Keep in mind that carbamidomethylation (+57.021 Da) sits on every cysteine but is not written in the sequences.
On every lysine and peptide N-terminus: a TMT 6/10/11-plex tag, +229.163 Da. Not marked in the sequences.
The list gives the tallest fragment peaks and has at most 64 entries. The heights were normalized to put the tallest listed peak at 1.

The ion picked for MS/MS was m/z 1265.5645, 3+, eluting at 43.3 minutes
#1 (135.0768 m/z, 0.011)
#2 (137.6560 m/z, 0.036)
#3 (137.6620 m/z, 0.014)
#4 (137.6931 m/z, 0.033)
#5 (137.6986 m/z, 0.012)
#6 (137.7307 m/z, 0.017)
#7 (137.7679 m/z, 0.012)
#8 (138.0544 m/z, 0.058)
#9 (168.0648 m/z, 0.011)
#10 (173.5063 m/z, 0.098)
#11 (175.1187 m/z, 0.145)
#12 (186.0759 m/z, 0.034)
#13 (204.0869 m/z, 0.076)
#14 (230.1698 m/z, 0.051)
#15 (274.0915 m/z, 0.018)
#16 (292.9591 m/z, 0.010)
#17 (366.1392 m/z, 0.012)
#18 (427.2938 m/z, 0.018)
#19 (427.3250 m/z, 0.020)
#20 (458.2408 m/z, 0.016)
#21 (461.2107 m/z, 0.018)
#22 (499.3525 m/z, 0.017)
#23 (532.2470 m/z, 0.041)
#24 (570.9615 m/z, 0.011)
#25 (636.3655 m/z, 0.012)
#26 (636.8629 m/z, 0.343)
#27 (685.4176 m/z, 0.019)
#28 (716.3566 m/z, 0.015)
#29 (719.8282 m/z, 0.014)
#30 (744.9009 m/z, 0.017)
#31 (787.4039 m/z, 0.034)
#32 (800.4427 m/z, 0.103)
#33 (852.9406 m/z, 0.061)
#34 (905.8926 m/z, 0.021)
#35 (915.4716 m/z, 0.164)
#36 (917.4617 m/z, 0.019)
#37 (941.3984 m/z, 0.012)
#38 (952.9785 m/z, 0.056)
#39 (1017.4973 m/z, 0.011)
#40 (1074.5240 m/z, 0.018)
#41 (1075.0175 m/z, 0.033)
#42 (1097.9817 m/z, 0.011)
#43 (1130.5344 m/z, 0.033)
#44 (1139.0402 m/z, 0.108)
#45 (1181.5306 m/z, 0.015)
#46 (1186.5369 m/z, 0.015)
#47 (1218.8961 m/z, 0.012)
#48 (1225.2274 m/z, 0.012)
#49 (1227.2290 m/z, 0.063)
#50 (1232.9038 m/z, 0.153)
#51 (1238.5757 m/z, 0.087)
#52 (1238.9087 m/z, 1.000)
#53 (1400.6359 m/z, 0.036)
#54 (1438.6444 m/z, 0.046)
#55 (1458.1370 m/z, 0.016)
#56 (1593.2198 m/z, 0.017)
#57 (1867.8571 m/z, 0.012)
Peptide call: LRGEDDYNMDENEAES(+79.97)ETDKQAALAGNDR
Confidence in the match: 65%
Could also be: LRGEDDY(+79.97)NMDENEAESETDKQAALAGNDR (25%); LRGEDDYNMDENEAESET(+79.97)DKQAALAGNDR (5%)
These differ only in where the modification sits.
Protein's organism: Homo sapiens; Measured neutral mass: 3793.672 Da
Annotation under the best match: 636.8629 is y10++ | 915.4716 is b6+ | 1232.9038 is prec-H3PO4+++ | 175.1187 is y1+ | 800.4427 is b5+ | 230.1698 is cleaved tag | 1438.6444 is b10+ | 532.2470 is y5+ | 787.4039 is y8+ | 905.8926 is b13++ | 685.4176 is b4+ | 461.2107 is y4+ | 744.9009 is y12++ | 499.3525 is b2+ | 458.2408 is b6++ | 719.8282 is b10++ | 941.3984 is b14++

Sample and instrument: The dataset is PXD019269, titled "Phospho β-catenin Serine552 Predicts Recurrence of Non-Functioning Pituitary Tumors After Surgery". The sample under study is from Homo sapiens. Recorded for this sample: material: pituitary tumour tissue; clinical group: non-functioning pituitary tumour; extract: TiO2 phosphopeptide enrichment; tmt channels: non-invasive/non-recurrent (126), invasive (127, 129), recurrent (130); fraction: bRPLC fraction 7. The protein sample was treated with trypsin for digestion. Setup: LTQ Orbitrap, HCD.